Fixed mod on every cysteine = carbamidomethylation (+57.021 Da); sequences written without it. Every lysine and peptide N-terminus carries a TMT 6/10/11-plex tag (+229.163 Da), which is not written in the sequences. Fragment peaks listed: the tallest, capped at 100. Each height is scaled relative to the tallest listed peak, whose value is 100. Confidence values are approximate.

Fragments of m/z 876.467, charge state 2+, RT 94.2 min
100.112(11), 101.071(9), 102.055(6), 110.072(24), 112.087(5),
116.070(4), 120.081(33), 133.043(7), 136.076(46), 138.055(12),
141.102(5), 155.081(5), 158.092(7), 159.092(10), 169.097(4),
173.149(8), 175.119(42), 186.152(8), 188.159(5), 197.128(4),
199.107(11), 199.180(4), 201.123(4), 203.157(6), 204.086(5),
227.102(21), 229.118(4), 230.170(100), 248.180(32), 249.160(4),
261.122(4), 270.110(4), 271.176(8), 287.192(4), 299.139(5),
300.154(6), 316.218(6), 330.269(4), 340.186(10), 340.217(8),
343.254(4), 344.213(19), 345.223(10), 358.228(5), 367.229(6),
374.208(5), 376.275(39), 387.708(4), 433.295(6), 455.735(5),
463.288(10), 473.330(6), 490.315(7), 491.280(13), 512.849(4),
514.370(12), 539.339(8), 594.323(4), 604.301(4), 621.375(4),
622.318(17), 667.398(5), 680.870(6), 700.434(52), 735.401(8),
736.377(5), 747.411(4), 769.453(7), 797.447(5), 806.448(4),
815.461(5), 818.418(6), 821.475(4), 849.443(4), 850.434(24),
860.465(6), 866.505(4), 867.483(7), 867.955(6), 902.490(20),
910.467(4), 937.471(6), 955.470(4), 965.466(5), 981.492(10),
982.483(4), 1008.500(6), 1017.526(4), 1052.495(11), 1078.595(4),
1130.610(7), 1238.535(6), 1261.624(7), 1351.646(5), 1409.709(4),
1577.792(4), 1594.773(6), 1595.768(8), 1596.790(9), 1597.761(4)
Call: NFMLDSN(+0.98)GELLIR
How sure: high, 99%
Competing matches: n/a
Modifications: deamidation on N7; Calculated mass: 1750.9127 Da; Bond coverage: 10 of 12; Stretches of unproven order: G8-E9
Assigned peaks: 102.055 -> Imm-E; 112.087 -> Imm-R-17; 120.081 -> Imm-F; 158.092 -> y1-17; 175.119 -> y1; 230.170 -> whole tag; 271.176 -> y2-17; 300.154 -> internal-GEL; 316.218 -> a1; 344.213 -> b1; 463.288 -> a2; 491.280 -> b2; 514.370 -> y4; 594.323 -> a3; 604.301 -> b3-18; 622.318 -> b3; 700.434 -> y6; 735.401 -> b4; 797.447 -> y7-18; 815.461 -> y7; 850.434 -> b5; 867.955 -> precursor-17^2+; 902.490 -> y8; 937.471 -> b6; 1017.526 -> y9; 1052.495 -> b7; 1130.610 -> y10; 1238.535 -> b9; 1261.624 -> y11; 1351.646 -> b10; 1577.792 -> b12

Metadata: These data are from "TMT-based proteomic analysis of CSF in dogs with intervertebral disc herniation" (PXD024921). Sample from Canis lupus familiaris. Sample details: material: cerebrospinal fluid; multiplexed groups: intervertebral disc herniation and healthy control, with pooled internal standard. Proteins were proteolysed with trypsin. Instrument: Q Exactive Plus.